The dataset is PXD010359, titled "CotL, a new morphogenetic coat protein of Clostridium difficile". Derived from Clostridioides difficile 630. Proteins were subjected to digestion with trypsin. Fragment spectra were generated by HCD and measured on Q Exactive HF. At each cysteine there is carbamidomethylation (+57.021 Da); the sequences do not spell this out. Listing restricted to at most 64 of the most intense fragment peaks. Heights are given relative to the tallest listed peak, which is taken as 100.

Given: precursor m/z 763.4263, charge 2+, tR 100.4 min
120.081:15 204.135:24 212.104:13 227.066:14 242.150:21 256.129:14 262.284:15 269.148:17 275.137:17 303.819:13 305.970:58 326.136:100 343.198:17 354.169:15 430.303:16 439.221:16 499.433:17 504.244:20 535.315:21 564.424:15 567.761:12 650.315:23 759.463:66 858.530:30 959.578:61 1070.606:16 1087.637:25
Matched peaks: 204.135 y2, 430.303 y4, 759.463 y7, 858.530 y8, 959.578 y9, 1087.637 y10, 227.066 b2, 326.136 b3, 439.221 b4, 1070.606 y10-NH3, 535.315 y10-H2O++, 650.315 b6-H2O, 242.150 internal-IQ, 343.198 internal-IQT
Possible peptides:
1. EN[Ammonia-loss]VIQTVSLELLGK (more likely than not)
Neutral mass: 1524.838 Da